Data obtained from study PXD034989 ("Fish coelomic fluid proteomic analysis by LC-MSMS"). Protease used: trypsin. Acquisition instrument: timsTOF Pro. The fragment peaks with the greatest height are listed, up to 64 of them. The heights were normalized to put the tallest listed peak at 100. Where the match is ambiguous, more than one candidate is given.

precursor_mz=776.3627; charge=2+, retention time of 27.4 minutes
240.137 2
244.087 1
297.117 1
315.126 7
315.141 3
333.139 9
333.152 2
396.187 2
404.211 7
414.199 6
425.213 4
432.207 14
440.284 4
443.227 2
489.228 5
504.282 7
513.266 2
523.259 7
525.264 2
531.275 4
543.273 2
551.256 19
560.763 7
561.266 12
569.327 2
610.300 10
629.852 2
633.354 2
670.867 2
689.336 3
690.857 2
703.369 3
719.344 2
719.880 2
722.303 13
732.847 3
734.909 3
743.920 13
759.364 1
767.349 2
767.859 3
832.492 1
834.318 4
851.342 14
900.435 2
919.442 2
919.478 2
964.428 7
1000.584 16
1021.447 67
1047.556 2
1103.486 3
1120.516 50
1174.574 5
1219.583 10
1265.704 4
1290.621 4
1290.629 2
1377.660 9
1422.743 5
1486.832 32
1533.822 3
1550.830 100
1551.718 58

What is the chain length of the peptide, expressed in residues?
14 residues long.

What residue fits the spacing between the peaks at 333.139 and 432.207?
A difference of 99.068 is observed; it matches valine (V), residue mass 99.068.

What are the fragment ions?
315.13 -> b4-18; 333.14 -> b4; 404.21 -> a5; 414.20 -> b5-18; 425.21 -> y3; 432.21 -> b5; 513.27 -> b6-18; 531.28 -> b6; 560.76 -> y9^2; 610.30 -> y10^2; 689.34 -> y12^2; 722.30 -> y5; 732.85 -> y13^2; 767.35 -> p-18^2; 767.86 -> p-17^2; 834.32 -> y6-17; 851.34 -> y6; 964.43 -> y7; 1021.45 -> y8; 1103.49 -> y9-17; 1120.52 -> y9; 1219.58 -> y10; 1290.63 -> y11; 1377.66 -> y12; 1551.72 -> p

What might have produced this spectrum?
#1 SSSAVVGIEC(cam)HYSR 0.99